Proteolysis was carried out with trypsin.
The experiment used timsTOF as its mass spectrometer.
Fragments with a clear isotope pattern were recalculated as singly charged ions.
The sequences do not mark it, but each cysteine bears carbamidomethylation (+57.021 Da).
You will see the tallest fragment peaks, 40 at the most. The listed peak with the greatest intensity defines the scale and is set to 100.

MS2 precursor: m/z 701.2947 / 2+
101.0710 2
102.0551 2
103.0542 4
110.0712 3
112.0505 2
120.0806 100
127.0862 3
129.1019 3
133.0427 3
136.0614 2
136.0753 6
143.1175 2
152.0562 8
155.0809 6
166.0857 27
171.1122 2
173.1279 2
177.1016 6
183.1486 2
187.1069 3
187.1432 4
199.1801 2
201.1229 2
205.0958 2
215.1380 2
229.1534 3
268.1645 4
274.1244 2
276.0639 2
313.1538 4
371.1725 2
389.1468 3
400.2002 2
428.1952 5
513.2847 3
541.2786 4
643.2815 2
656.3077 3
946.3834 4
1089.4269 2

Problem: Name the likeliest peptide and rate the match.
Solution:
1. GPLCIDCTDGFF	0.99

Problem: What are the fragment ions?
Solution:
120.0806: imm. F
127.0862: a2
133.0427: imm. C(cam)
155.0809: b2
166.0857: y1
177.1016: int GF-CO
205.0958: int GF
268.1645: b3
276.0639: int DC
313.1538: y2
371.1725: int PLC
389.1468: int CID
400.2002: a4
428.1952: b4
513.2847: a5
541.2786: b5
656.3077: b6
1089.4269: b10